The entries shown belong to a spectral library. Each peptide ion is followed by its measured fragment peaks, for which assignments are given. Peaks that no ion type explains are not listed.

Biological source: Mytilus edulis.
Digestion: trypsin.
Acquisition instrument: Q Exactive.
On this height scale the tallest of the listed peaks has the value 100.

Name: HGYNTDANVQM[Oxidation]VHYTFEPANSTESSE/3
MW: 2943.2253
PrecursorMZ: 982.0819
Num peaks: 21
235.092 28 y2
283.140 30 int(PAN)
322.125 6 y3
340.139 7 b3-H2O
358.149 8 b3
472.193 6 b4
688.269 21 b6
742.320 23 b13++
823.849 8 b14++
824.343 8 y8
865.368 6 b15-H2O++
873.352 18 b8
874.367 29 b15++
921.380 23 y9
938.898 9 b16-H2O++
939.399 11 b16-NH3++
972.423 23 b9
1012.432 100 b17++
1096.481 10 b19++
1247.524 7 b11
1346.588 23 b12
Assignment confidence: almost certain, 99%

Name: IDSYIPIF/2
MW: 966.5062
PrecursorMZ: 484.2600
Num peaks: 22
70.065 77 imm(P)
86.097 100 imm(L/I)
120.081 76 imm(F)
136.075 18 imm(Y)
166.086 46 y1
183.149 34 int(IP-CO)
201.122 3 a2
211.143 21 int(IP)
223.107 4 int(SY-CO)
229.117 12 b2
251.102 9 int(SY)
279.170 3 y2
298.140 12 b3-H2O
316.150 17 b3
348.119 14 int(DSY-H2O)
364.186 4 int(SYI)
366.128 13 int(DSY)
376.224 8 y3
451.218 12 a4
461.202 12 b4-H2O
479.213 16 b4
689.348 3 b6
Assignment confidence: almost certain, 99%

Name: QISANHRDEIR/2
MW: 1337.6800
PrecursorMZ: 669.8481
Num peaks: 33
101.072 3 a1
110.071 10 imm(H)
112.087 3 imm(R-NH3)
158.092 5 y1-NH3
175.119 63 y1
214.155 36 a2
224.139 3 b2-H2O
242.151 8 b2
271.176 3 y2-NH3
288.203 89 y2
311.172 3 b3-H2O
312.156 3 b3-NH3
399.236 4 y3-H2O
413.220 4 y6++
417.247 35 y3
461.723 3 b8++
517.737 5 b9-NH3++
532.272 5 y4
540.764 11 y9-NH3++
549.275 3 y9++
597.311 3 y10-NH3++
605.818 4 y10++
660.842 54 precursor-H2O++
661.337 100 precursor-NH3++
808.402 5 y6-NH3
825.433 4 y6
922.448 34 b8
1023.500 13 a9
1034.472 9 b9-NH3
1051.494 37 b9
1080.514 25 y9-NH3
1097.548 5 y9
1164.578 18 b10
Assignment confidence: almost certain, 99%

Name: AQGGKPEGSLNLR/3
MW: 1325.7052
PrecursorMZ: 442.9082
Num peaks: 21
101.071 5 imm(Q)
101.107 5 imm(K)
102.055 5 imm(E)
158.092 6 y1-NH3
175.118 25 y1
183.076 15 b2-NH3
200.102 9 b2
243.145 2 int(GGK)
288.202 4 y2
385.220 6 y3-NH3
402.245 16 y3
515.330 6 y4
564.307 5 y11++
602.357 6 y5
619.830 9 y12-NH3++
659.382 27 y6
770.415 2 y7-H2O
788.427 16 y7
867.463 5 y8-H2O
868.449 5 y8-NH3
885.476 100 y8
Assignment confidence: almost certain, 99%

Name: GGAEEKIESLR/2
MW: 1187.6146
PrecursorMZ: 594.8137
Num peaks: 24
84.045 27 imm(E-H2O)
84.081 51 imm(K-NH3)
86.096 82 imm(L/I)
102.055 27 imm(E)
112.087 13 imm(R-NH3)
115.050 11 b2
158.092 14 a3
175.118 89 y1
186.087 41 b3
287.134 13 a4
315.128 24 b4
373.230 7 y6++
375.234 39 y3
493.267 16 y8-H2O++
493.770 16 y8-H2O++ iso1
504.276 59 y4
537.789 12 y9++
566.297 18 y10++
585.807 14 precursor-H2O++
617.360 100 y5
745.456 79 y6
796.390 54 b8-H2O
874.493 72 y7
1003.545 25 y8
Assignment confidence: almost certain, 99%